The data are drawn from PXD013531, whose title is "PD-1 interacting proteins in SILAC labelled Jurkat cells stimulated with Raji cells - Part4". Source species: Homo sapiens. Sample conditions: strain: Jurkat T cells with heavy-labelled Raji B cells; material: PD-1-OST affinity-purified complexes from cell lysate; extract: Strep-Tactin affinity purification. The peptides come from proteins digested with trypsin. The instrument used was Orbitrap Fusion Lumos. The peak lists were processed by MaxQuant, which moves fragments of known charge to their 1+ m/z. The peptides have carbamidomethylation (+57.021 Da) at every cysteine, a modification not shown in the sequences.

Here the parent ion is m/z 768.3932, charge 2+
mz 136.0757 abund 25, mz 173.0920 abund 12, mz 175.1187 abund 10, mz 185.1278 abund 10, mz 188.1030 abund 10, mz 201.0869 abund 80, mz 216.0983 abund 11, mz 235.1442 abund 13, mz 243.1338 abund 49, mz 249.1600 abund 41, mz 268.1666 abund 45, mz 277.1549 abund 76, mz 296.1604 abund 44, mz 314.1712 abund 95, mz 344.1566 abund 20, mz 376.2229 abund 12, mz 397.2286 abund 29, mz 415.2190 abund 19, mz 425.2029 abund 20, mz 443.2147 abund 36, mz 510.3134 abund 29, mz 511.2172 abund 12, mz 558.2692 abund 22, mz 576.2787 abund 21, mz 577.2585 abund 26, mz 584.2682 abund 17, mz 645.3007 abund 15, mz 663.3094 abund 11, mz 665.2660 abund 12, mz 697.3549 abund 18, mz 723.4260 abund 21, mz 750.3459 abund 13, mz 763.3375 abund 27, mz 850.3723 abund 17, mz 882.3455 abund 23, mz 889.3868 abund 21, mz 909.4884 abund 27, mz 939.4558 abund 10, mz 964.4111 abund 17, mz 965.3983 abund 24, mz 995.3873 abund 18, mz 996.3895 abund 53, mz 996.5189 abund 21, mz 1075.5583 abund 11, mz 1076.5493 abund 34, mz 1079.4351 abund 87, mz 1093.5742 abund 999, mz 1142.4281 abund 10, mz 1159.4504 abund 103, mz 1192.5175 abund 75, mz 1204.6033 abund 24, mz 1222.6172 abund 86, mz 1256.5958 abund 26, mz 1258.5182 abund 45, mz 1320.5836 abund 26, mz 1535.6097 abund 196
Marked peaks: 397.23 (y3), 510.31 (y4), 723.43 (y6), 909.49 (y8), 996.52 (y9), 1093.57 (y10), 1222.62 (y11), 201.09 (b2), 314.17 (b3), 443.21 (b4), 1075.56 (y10-H2O), 1076.55 (y10-NH3), 1204.60 (y11-H2O), 296.16 (b3-H2O), 425.20 (b4-H2O), 173.09 (a2), 415.22 (a4), 185.13 (int(AL)), 243.13 (int(LE)), 584.27 (int(PSGENV))
Call: EALEPSGENVIQNK[+8.0142] (confidence 0.99)
Elemental formula: C58[13C]6H106N16[15N]2O25; Calculated mass: 1534.7718 Da; Matched intensity: 58%; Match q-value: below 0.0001; Source protein: Erlin-1 (ERLIN1, O75477); Protein positions: 331-344; Observed mass: 1534.772 Da; Order not shown by the fragments: E1-A2, G7-E8, N9-V10, Q12-K14